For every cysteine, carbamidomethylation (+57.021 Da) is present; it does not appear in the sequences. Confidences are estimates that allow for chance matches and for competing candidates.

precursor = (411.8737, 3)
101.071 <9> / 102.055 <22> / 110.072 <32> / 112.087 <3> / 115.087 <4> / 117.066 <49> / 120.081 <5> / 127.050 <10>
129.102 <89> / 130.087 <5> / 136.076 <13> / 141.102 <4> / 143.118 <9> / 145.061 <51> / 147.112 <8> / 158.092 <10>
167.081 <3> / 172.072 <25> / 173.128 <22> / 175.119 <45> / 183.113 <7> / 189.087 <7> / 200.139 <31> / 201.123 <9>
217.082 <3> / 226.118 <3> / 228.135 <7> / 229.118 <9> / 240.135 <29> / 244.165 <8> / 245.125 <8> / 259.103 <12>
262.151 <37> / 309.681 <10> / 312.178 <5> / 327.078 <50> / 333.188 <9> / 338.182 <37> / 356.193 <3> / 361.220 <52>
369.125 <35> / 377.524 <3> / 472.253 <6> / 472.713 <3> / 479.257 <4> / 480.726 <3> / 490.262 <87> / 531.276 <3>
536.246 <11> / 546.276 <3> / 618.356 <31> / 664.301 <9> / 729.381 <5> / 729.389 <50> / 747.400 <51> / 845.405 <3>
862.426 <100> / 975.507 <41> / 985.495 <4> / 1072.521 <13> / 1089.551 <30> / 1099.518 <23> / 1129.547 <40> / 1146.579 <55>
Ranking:
1. SGNLDEKEVSR: secure
Formula: C49H84N16O21
Theoretical neutral mass: 1232.5997 Da
Explained intensity: 66%
Ions assigned:
101.071 <9> = ? / 102.055 <22> = E immonium / 110.072 <32> = ? / 112.087 <3> = R-17 immonium / 115.087 <4> = ? / 117.066 <49> = a2 / 120.081 <5> = ? / 127.050 <10> = b2-18
129.102 <89> = ? / 130.087 <5> = ? / 136.076 <13> = ? / 141.102 <4> = ? / 143.118 <9> = ? / 145.061 <51> = b2 / 147.112 <8> = ? / 158.092 <10> = y1-17
167.081 <3> = ? / 172.072 <25> = int. GN / 173.128 <22> = ? / 175.119 <45> = y1 / 183.113 <7> = ? / 189.087 <7> = ? / 200.139 <31> = int. NL-28 / 201.123 <9> = int. LD-28
217.082 <3> = ? / 226.118 <3> = ? / 228.135 <7> = int. NL / 229.118 <9> = int. LD / 240.135 <29> = ? / 244.165 <8> = ? / 245.125 <8> = y2-17 / 259.103 <12> = b3
262.151 <37> = y2 / 309.681 <10> = y5^2+ / 312.178 <5> = ? / 327.078 <50> = ? / 333.188 <9> = ? / 338.182 <37> = ? / 356.193 <3> = ? / 361.220 <52> = y3
369.125 <35> = ? / 377.524 <3> = ? / 472.253 <6> = y4-18 / 472.713 <3> = ? / 479.257 <4> = y8-18^2+ / 480.726 <3> = ? / 490.262 <87> = y4 / 531.276 <3> = ?
536.246 <11> = ? / 546.276 <3> = ? / 618.356 <31> = y5 / 664.301 <9> = ? / 729.381 <5> = ? / 729.389 <50> = y6-18 / 747.400 <51> = y6 / 845.405 <3> = y7-17
862.426 <100> = y7 / 975.507 <41> = y8 / 985.495 <4> = ? / 1072.521 <13> = y9-17 / 1089.551 <30> = y9 / 1099.518 <23> = ? / 1129.547 <40> = y10-17 / 1146.579 <55> = y10

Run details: The specimen is from Trypanosoma brucei. Recorded for this sample: material: cells; time: bloodstream form. Digestion protease: trypsin. Instrument | Q Exactive. Fragment peaks have been charge-reduced to 1+ wherever their charge could be determined.